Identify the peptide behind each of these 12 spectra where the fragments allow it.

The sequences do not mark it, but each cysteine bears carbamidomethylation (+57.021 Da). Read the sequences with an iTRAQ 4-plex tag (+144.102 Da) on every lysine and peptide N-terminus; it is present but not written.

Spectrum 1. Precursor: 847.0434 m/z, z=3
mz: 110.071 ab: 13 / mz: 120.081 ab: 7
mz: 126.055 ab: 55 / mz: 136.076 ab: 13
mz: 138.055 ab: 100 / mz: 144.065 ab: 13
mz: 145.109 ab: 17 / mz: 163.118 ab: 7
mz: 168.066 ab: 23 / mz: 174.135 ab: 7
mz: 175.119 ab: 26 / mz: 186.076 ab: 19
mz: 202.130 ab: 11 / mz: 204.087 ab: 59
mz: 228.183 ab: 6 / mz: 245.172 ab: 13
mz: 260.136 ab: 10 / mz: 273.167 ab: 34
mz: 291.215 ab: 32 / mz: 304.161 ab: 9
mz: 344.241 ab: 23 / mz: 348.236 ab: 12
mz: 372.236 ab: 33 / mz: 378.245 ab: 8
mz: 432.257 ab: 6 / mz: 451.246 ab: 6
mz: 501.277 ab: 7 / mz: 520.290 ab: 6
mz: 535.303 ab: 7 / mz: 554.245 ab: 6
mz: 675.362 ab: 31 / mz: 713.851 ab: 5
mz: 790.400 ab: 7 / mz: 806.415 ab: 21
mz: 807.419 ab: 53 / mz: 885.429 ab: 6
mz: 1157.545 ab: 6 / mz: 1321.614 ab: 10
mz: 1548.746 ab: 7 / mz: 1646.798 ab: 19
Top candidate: no peptide assigned

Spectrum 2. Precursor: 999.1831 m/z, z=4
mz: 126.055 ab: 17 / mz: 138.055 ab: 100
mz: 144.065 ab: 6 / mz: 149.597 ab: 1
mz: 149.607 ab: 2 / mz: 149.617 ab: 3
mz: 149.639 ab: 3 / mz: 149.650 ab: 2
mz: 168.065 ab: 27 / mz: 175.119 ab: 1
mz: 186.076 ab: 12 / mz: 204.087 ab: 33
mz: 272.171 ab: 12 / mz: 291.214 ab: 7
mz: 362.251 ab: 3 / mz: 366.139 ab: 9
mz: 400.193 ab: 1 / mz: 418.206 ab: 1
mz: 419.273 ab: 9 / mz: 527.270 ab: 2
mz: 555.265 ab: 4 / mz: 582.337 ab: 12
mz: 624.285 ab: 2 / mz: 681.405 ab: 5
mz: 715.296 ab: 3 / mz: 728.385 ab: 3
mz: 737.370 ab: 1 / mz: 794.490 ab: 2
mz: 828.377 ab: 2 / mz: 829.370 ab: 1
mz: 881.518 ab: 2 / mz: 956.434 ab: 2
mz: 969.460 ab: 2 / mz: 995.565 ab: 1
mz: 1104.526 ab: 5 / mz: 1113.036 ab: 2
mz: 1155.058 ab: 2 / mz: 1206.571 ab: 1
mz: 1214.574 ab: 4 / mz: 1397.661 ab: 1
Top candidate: DGTHCLQCNNSLVYGAK with an N-glycan of about 1769 Da, composition not settled
Confidence: probable
Also possible: none
Peak annotations:
138.055  HexNAc fragment
144.065  HexNAc fragment
168.065  HexNAc-2H2O
186.076  HexNAc-H2O
204.087  HexNAc
291.214  y1
362.251  y2
366.139  HexHexNAc
400.193  b3-H2O
418.206  b3
419.273  y3
527.270  a4
555.265  b4
582.337  y4
681.405  y5
715.296  b5
794.490  y6
828.377  b6
881.518  y7
956.434  b7
995.565  y8
1113.036  Y0^2
1214.574  Y1^2

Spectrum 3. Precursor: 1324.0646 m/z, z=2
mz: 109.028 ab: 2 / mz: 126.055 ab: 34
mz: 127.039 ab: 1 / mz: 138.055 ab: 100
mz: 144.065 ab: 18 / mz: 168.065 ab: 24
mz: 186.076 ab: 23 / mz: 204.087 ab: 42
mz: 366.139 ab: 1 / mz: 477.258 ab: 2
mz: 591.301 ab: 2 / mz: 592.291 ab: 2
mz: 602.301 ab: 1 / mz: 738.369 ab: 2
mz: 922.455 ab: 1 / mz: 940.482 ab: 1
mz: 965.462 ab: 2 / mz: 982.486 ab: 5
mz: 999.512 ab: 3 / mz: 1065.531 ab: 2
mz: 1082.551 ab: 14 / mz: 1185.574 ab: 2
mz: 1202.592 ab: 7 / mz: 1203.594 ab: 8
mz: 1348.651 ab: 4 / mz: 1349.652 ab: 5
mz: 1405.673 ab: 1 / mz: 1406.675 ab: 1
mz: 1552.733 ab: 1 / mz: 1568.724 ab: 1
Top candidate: FGQN(+1647.61)FSR
Confidence: probable
Also possible: none
Modifications: an N-glycan of composition HexNAc5Hex3Fuc1 on N4
Order taken from the database: F1-Q3, S6-R7
Peak annotations:
138.055  HexNAc fragment
144.065  HexNAc fragment
168.065  HexNAc-2H2O
186.076  HexNAc-H2O
204.087  HexNAc
366.139  HexHexNAc
477.258  b3
591.301  b4
738.369  b5
999.512  Y0
1202.592  Y1
1203.594  Y1 isotope
1348.651  Y1+Fuc
1349.652  Y1+Fuc isotope
1405.673  Y2
1406.675  Y2 isotope

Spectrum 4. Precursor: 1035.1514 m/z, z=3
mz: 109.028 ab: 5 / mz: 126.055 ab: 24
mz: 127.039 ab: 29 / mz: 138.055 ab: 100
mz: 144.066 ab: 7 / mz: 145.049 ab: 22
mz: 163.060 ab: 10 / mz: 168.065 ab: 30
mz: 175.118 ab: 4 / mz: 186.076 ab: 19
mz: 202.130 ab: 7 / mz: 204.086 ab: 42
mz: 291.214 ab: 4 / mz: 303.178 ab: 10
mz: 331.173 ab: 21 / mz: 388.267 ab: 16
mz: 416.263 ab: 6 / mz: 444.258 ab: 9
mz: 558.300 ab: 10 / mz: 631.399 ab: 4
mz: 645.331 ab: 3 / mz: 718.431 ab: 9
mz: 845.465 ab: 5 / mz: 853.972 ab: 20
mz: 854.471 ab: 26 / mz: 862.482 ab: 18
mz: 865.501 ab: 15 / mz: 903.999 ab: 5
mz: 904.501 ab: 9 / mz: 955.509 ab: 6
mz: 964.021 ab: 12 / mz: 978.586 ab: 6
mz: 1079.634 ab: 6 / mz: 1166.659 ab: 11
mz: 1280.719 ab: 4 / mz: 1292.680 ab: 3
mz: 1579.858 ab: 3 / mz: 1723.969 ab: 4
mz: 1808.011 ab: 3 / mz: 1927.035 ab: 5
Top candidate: GELN(+1378.48)STLFSSRPK isolated at M+1
Confidence: probable
Also possible: none
Modifications: an N-glycan of composition HexNAc2Hex6 on N4
Order taken from the database: S10-R11
Peak annotations:
138.055  HexNAc fragment
144.066  HexNAc fragment
168.065  HexNAc-2H2O
186.076  HexNAc-H2O
202.130  b1
204.086  HexNAc
291.214  y1
303.178  a2
331.173  b2
388.267  y2
416.263  a3
444.258  b3
558.300  b4
631.399  y4
645.331  b5
718.431  y5
862.482  Y0^2
865.501  y6
964.021  Y1^2
978.586  y7
1079.634  y8
1166.659  y9
1280.719  y10
1723.969  Y0
1927.035  Y1

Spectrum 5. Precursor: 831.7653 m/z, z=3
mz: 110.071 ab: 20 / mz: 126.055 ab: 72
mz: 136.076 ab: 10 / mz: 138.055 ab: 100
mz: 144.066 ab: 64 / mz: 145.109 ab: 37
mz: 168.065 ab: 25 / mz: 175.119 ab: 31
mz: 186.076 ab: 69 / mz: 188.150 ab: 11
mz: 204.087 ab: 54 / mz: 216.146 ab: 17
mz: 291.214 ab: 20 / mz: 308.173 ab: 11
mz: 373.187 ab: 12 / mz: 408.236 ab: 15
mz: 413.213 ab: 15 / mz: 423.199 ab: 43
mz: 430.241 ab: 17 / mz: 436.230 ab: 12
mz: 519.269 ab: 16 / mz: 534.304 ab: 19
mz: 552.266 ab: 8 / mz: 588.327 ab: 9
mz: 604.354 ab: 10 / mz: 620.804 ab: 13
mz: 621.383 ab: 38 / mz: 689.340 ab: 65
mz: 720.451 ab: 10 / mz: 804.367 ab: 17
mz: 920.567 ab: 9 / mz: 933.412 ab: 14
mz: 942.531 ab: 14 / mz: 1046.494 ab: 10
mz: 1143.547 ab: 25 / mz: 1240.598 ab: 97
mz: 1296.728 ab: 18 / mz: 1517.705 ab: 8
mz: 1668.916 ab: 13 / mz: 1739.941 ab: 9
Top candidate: APFQSSTTSLVPVHLR + O-linked sugar of composition HexNAc3 (+609.238 Da) (site open)
Confidence: probable
Also possible: none
Peak annotations:
110.071  imm H
138.055  HexNAc fragment
144.066  HexNAc fragment
145.109  cleaved tag
168.065  HexNAc-2H2O
175.119  y1
186.076  HexNAc-H2O
188.150  a1
204.087  HexNAc
216.146  b1
373.187  internal PFQ
408.236  y3-NH3
588.327  b4
604.354  y5-NH3
621.383  y5
720.451  y6
920.567  y8
942.531  Y0^2
1296.728  y12
1668.916  y15

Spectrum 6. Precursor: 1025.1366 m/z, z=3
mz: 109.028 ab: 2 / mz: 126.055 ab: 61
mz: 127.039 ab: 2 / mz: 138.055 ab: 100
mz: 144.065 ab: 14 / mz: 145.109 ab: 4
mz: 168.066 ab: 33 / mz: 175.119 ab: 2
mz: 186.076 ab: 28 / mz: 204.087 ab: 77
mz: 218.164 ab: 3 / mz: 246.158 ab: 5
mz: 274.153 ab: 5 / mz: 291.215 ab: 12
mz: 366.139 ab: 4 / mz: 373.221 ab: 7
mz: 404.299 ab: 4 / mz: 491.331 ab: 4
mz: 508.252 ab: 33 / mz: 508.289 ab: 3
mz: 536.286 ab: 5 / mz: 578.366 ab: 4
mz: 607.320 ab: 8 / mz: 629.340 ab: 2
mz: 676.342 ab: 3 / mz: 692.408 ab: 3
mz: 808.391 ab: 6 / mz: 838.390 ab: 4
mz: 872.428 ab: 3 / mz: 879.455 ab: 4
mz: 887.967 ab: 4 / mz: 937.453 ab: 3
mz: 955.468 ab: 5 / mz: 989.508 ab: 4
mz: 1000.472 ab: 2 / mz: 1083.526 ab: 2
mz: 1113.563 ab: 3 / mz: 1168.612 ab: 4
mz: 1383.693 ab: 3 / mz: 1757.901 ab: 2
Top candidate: TFDVSNFQN(+1298.48)SSIK
Confidence: probable
Also possible: none
Modifications: an N-glycan of composition HexNAc4Hex3 on N9
Order taken from the database: F2-D3, S5-N6
Peak annotations:
138.055  HexNAc fragment
144.065  HexNAc fragment
145.109  cleaved tag
168.066  HexNAc-2H2O
186.076  HexNAc-H2O
204.087  HexNAc
218.164  a1
246.158  b1
291.215  y1
366.139  HexHexNAc
404.299  y2
491.331  y3
508.252  b3
578.366  y4
607.320  b4
676.342  b5-H2O
692.408  y5
808.391  b6
887.967  Y0^2
937.453  b7-H2O
955.468  b7
989.508  Y1^2
1083.526  b8
1168.612  y9

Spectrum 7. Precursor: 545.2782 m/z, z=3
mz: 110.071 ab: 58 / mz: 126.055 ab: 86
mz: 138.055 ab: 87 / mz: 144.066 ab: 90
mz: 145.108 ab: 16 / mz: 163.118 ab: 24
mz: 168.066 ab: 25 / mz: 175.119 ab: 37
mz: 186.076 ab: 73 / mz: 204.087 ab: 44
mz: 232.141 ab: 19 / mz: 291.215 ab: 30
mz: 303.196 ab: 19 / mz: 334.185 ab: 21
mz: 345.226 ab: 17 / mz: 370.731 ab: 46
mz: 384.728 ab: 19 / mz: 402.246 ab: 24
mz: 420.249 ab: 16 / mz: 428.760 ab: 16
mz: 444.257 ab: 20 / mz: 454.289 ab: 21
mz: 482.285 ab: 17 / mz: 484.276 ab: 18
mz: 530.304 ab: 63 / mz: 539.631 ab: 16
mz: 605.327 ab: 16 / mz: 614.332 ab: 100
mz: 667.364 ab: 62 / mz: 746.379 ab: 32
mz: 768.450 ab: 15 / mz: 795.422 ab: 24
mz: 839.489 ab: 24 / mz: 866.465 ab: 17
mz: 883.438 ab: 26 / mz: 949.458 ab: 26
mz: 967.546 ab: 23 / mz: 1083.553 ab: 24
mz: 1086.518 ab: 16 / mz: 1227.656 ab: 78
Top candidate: SLHSTNPTAR + O-linked sugar of composition HexNAc2 (+406.159 Da) (site open)
Confidence: probable
Also possible: none
Peak annotations:
110.071  imm H
138.055  HexNAc fragment
144.066  HexNAc fragment
145.108  cleaved tag
168.066  HexNAc-2H2O
175.119  y1
186.076  HexNAc-H2O
204.087  HexNAc
232.141  b1
345.226  b2
444.257  y4
454.289  a3
482.285  b3
614.332  Y0^2
746.379  y7
883.438  y8
1227.656  Y0

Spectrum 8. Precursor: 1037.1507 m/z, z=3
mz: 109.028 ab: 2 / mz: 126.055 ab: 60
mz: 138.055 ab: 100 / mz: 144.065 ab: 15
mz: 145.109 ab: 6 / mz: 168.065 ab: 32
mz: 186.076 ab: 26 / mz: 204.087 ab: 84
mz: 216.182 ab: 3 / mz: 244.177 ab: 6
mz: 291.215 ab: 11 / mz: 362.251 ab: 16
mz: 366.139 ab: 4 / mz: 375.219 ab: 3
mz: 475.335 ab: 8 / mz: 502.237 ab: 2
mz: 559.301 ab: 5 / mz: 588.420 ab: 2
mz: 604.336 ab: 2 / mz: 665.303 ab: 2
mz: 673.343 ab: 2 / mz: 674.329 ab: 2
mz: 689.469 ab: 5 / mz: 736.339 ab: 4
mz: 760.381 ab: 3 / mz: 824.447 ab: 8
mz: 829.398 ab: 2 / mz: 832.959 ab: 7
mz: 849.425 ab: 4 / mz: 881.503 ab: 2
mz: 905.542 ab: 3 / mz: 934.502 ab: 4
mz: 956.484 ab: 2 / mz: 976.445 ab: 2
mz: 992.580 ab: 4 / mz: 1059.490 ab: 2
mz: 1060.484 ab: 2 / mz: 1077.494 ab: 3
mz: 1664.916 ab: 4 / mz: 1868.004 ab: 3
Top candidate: VWENSSETLIAK with an N-glycan of about 1445 Da, composition not settled
Confidence: probable
Also possible: none
Peak annotations:
138.055  HexNAc fragment
144.065  HexNAc fragment
145.109  cleaved tag
168.065  HexNAc-2H2O
186.076  HexNAc-H2O
204.087  HexNAc
216.182  a1
244.177  b1
291.215  y1
362.251  y2
366.139  HexHexNAc
475.335  y3
559.301  b3
588.420  y4
673.343  b4
689.469  y5
760.381  b5
829.398  b6-H2O
832.959  Y0^2
905.542  y7
934.502  Y1^2
976.445  b7
992.580  y8
1059.490  b8-H2O
1060.484  b8-NH3
1077.494  b8
1664.916  Y0
1868.004  Y1

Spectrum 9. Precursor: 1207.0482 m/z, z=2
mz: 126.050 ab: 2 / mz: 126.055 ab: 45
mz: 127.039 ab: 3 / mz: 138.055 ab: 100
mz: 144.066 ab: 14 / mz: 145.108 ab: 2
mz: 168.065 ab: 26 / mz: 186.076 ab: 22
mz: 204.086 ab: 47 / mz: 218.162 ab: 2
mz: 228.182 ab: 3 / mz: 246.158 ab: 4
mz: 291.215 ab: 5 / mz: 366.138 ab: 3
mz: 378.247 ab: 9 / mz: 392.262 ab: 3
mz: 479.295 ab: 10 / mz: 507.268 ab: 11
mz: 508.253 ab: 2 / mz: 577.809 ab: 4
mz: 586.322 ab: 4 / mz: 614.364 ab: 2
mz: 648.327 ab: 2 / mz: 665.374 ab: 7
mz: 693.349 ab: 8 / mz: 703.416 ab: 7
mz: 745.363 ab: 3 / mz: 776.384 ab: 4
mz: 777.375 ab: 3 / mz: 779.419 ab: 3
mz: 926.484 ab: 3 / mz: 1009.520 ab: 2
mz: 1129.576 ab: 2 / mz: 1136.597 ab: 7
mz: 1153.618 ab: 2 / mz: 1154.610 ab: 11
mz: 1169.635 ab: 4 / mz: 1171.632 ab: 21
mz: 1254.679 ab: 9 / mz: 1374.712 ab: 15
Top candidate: TFNWTSK with an N-glycan of about 1241 Da, composition not settled
Confidence: probable
Also possible: none
Peak annotations:
138.055  HexNAc fragment
144.066  HexNAc fragment
145.108  cleaved tag
168.065  HexNAc-2H2O
186.076  HexNAc-H2O
204.086  HexNAc
218.162  a1
246.158  b1
291.215  y1
366.138  HexHexNAc
378.247  y2
479.295  y3
507.268  b3
586.322  Y0^2
665.374  y4
693.349  b4
776.384  b5-H2O
777.375  b5-NH3
779.419  y5
926.484  y6
1171.632  Y0
1374.712  Y1

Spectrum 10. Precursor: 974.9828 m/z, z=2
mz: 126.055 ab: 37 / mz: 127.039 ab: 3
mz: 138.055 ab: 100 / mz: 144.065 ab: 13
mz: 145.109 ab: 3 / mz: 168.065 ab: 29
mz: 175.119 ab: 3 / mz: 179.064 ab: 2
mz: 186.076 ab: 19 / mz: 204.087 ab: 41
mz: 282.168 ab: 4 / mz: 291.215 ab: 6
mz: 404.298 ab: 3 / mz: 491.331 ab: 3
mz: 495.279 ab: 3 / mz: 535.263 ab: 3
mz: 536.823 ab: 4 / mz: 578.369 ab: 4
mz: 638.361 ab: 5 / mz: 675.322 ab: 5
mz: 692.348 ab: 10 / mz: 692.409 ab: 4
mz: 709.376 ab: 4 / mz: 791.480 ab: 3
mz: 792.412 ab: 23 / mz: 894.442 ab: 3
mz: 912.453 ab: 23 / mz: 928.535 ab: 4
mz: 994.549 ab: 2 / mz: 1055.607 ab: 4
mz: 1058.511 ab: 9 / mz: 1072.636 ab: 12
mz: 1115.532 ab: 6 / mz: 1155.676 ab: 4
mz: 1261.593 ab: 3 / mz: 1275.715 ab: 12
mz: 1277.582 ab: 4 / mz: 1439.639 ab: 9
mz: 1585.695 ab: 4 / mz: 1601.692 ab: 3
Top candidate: HVNSSLK carrying about 876 Da of N-glycan of unsettled composition
Confidence: probable
Also possible: none
Peak annotations:
138.055  HexNAc fragment
144.065  HexNAc fragment
145.109  cleaved tag
168.065  HexNAc-2H2O
186.076  HexNAc-H2O
204.087  HexNAc
282.168  b1
291.215  y1
404.298  y2
491.331  y3
495.279  b3
536.823  Y0^2
578.369  y4
638.361  Y1^2
692.409  y5
791.480  y6
1072.636  Y0
1275.715  Y1

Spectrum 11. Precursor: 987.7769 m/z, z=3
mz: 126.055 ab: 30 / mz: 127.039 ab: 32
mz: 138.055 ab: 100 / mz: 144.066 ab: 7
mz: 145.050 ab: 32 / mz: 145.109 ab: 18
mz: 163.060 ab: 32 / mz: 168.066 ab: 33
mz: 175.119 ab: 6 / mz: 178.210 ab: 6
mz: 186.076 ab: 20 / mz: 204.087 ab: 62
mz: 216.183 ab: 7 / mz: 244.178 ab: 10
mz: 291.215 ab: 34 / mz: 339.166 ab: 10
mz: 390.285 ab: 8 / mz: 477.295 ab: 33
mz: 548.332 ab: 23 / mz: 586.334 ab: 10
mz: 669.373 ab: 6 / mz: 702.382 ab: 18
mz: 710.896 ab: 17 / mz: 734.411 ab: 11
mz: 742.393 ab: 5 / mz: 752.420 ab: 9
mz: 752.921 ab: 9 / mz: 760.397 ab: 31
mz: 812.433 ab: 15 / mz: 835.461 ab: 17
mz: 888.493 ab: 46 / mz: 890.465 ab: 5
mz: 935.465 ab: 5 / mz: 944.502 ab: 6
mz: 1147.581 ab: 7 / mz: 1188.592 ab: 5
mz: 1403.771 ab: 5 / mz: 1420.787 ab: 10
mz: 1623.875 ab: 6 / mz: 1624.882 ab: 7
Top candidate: VIN(+1540.53)DTWAWK
Confidence: probable
Also possible: none
Modifications: an N-glycan of composition HexNAc2Hex7 on N3
Order taken from the database: I2-D4
Peak annotations:
138.055  HexNAc fragment
144.066  HexNAc fragment
145.109  cleaved tag
168.066  HexNAc-2H2O
186.076  HexNAc-H2O
204.087  HexNAc
216.183  a1
244.178  b1
291.215  y1
477.295  y2
548.332  y3
586.334  b4
669.373  b5-H2O
710.896  Y0^2
734.411  y4
812.433  Y1^2
835.461  y5
944.502  b7
1420.787  Y0
1623.875  Y1
1624.882  Y1 isotope

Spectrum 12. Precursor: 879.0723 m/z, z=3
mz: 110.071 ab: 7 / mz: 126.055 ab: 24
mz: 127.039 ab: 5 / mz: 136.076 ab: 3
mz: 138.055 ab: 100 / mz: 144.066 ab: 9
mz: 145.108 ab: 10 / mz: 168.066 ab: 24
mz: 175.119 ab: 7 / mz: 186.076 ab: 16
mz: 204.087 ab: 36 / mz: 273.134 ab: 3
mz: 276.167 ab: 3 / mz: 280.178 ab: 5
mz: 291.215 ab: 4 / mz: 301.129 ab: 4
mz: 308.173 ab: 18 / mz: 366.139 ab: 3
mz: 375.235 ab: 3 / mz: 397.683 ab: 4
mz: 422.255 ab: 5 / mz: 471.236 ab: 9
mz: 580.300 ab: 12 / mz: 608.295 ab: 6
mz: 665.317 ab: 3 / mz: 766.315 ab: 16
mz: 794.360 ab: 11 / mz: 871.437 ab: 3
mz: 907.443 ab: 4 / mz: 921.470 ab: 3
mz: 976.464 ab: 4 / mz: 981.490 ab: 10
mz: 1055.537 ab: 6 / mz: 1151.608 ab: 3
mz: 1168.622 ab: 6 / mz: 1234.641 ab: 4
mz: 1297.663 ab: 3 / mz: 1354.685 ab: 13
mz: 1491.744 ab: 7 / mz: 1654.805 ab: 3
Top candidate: unidentified

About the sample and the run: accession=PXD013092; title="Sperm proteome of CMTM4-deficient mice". The sample is from Mus musculus. The protease here was trypsin. Instrument: Q Exactive.